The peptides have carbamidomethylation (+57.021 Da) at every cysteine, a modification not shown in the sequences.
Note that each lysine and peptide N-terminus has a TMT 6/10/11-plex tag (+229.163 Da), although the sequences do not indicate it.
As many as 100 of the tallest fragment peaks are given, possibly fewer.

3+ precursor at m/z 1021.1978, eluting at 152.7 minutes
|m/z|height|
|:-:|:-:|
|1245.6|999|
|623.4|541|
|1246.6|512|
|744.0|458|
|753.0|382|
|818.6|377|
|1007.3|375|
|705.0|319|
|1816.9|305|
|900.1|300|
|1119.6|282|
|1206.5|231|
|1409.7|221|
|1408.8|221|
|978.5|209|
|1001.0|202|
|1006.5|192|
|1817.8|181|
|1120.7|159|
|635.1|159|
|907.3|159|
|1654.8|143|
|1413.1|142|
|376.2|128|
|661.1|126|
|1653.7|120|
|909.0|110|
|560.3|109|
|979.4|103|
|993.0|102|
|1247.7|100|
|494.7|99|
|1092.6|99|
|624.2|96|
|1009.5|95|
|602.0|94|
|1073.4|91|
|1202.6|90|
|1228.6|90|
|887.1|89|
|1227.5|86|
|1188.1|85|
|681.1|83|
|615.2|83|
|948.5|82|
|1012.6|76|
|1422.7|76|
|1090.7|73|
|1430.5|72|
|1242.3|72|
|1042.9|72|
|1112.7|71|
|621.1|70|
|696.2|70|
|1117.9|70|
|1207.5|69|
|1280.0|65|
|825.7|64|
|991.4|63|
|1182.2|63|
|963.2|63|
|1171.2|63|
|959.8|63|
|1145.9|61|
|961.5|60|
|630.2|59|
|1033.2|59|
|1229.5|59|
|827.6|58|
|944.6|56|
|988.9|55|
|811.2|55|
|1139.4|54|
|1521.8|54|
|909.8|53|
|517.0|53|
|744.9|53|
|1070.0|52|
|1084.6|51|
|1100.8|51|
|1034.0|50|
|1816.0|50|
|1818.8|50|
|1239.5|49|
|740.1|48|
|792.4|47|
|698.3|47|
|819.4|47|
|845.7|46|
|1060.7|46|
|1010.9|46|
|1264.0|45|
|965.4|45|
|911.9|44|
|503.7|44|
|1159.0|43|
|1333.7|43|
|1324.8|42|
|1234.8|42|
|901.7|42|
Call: DLYANTVLSGGTTMYPGIADR(+0.98)MQK, 0.85 or something unlisted, 0.15
Elemental formula: C128[13C]8H219N31[15N]2O42S2
Calculated monoisotopic mass: 3060.5666 Da
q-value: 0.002
Explained peaks: 1245.6 [y9], 623.4 [y9++], 1246.6 [y9 isotope], 753.0 [b13-H2O++ or y19+++], 818.6 [b14-H2O++], 705.0 [y10++], 1816.9 [b15], 900.1 [y14++], 1119.6 [b8], 1206.5 [b9], 1409.7 [y10 isotope], 1408.8 [y10], 978.5 [y6], 1006.5 [b7], 1817.8 [b15 isotope], 1120.7 [b8 isotope], 635.1 [y3], 907.3 [y5 or b6], 1654.8 [b14 isotope], 376.2 [y1], 661.1 [b11++], 1653.7 [b14], 909.0 [b15++], 560.3 [b8++], 979.4 [y6 isotope], 1228.6 [y9-NH3], 1227.5 [y9-H2O], 948.5 [b16-H2O++], 621.1 [b3], 1207.5 [b9 isotope], 961.5 [y6-NH3], 1229.5 [y9-NH3 isotope], 827.6 [b14++], 1521.8 [y11-H2O], 792.4 [y4]

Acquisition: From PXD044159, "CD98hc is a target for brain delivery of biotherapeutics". This one is from Homo sapiens. Digest: trypsin. Precursors were fragmented using CID; instrument: Orbitrap Fusion. Fragments were measured at unit resolution, so match them within 0.5 m/z.